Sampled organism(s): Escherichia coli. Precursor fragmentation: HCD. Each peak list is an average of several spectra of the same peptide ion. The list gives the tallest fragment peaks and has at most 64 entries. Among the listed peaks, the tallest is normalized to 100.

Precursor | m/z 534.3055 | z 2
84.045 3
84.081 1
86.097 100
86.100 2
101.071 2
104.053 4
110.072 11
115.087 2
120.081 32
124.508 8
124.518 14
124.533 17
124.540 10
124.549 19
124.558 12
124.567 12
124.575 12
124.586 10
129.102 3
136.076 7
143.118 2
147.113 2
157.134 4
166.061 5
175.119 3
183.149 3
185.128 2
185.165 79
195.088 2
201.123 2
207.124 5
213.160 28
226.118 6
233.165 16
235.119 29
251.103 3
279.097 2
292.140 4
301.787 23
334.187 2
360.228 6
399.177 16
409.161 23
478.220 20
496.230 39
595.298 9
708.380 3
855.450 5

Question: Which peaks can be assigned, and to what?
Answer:
- y3 +HGW, 399.177
- y4 +P, 496.230
- y5 +V, 595.298
- y6 +L, 708.380
- y7 +F, 855.450
- b2 +VI, 213.160
- b3 +F, 360.228
- y4-H2O, 478.220
- a2, 185.165
- HG internal, 195.088
- PH-CO internal, 207.124
- PH internal, 235.119
- PHG internal, 292.140
- VPH internal, 334.187
- immonium L/I, 86.097
- immonium H, 110.072
- immonium F, 120.081

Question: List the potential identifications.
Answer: VIFLVPHGW
Posterior probability: 99%

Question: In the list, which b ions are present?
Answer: b2 and b3.